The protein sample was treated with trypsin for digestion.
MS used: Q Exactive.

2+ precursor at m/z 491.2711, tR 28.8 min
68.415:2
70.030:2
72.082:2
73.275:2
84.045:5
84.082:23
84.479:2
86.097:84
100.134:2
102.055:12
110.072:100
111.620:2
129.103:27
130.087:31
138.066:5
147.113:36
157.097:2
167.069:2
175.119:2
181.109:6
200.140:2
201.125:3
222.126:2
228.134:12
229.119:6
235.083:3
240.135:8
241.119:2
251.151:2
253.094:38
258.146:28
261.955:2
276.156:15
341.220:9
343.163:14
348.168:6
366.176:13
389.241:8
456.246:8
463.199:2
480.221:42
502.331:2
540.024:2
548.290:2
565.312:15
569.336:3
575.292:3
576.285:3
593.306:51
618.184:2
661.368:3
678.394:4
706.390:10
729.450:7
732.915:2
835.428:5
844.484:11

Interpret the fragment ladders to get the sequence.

The precursor appears at m/z 491.2711 with charge 2+; its neutral mass is 980.528 Da.

In the y series, reading runs from the C-terminus and begins at water plus a proton (19.018):
y1 147.113: +128.095 = K
y2 276.156: +129.043 = E
y3 389.241: +113.085 = L/I
y? 729.450: +340.209 = unidentified residues
y? 844.484: +115.034 = D
MH+ minus the last y ion: 137.05 = H

With a proton (1.007) as the starting point, the b ladder from the N-terminus reads:
b2 253.094: +252.087 = maybe D + H; order not shown
b3 366.176: +113.082 = L/I
b4 480.221: +114.045 = N
b5 593.306: +113.085 = L/I
b6 706.390: +113.084 = L/I
b7 835.428: +129.038 = E
From: last b ion; to: whole peptide (MH+ - H2O); difference: 128.10 = K

For the matched peptide, HDINILEK, the calculated mass is 980.529 Da. Note that the steps do not separate L from I.

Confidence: firm, 99%
Annotation: imm. H = 110.072; imm. L/I = 86.097; b5 = 593.306; b4 = 480.221; b2 = 253.094; y1 = 147.113; y1-NH3 = 130.087; y2-H2O = 258.146; y1-H2O = 129.103; imm. K-NH3 = 84.082; y2 = 276.156; a5 = 565.312; internal DIN = 343.163; b3 = 366.176; internal IN = 228.134; imm. E = 102.055; y7 = 844.484; b6 = 706.390; internal INI = 341.220; internal DINI = 456.246; y3 = 389.241; y6 = 729.450; b3-H2O = 348.168; internal DI = 229.119; imm. E-H2O = 84.045; b7 = 835.428; a6 = 678.394; b5-H2O = 575.292; b5-NH3 = 576.285; internal DI-CO = 201.125; b2-H2O = 235.083; internal IN-CO = 200.140; b4-NH3 = 463.199